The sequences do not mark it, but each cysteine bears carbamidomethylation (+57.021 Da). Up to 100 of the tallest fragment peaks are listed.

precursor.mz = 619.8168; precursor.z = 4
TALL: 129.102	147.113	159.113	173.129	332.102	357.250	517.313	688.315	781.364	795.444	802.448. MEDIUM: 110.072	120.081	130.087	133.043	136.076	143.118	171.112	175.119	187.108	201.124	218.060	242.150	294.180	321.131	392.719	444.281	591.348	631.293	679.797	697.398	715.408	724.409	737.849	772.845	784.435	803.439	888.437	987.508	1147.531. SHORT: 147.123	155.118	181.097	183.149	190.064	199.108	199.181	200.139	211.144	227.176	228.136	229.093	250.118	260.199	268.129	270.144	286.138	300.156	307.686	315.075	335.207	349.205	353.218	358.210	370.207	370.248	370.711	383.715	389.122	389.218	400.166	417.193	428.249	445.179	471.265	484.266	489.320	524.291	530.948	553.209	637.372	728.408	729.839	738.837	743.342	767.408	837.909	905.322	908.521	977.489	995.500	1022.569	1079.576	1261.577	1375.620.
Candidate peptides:
* KGIAFPTSISVNNCVCHFSPLK, 0.99
Modified residues: only the fixed ones; Calculated monoisotopic mass: 2475.2403 Da; Precursor error: -0.9 ppm; Share of listed intensity explained: 71%; Backbone bonds with an ion: 18 of 21; Measured neutral mass: 2475.238 Da
Assignments: y1 (147.113), y2 (260.199), y3 (357.250), y4 (444.281), y5 (591.348), y6 (728.408), y7 (888.437), y8 (987.508), y9 (1147.531), y10 (1261.577), y10 2+ (631.293), y11 (1375.620), y11 2+ (688.315), y12 2+ (737.849), y13 2+ (781.364), y14 2+ (837.909), b4 (370.248), b5 (517.313), b6 2+ (307.686), b7 (715.408), b7 2+ (358.210), b8 (802.448), y1-H2O (129.102), y1-NH3 (130.087), y11-NH3 2+ (679.797), y13-NH3 2+ (772.845), b4-NH3 (353.218), b7-H2O (697.398), b7-H2O 2+ (349.205), b8-H2O (784.435), b8-H2O 2+ (392.719), a5 (489.320), int. GI-CO (143.118), int. SV-CO (159.113), int. GI (171.112), int. SI-CO (173.129), int. PT-H2O (181.097), int. PL-CO (183.149), int. SV (187.108), int. PT (199.108), int. SI (201.124), int. PL (211.144), int. NN (229.093), int. GIA (242.150), int. PTS-H2O (268.129), int. PTS (286.138), int. NNC (389.122), int. GIAF (389.218), immonium H (110.072), immonium F (120.081), immonium C(cam) (133.043)

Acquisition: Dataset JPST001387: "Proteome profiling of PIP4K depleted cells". The biological material was derived from Homo sapiens. Recorded for this sample: strain: U2OS; material: cells. Proteolytic enzyme: trypsin. Spectrometer: Q Exactive.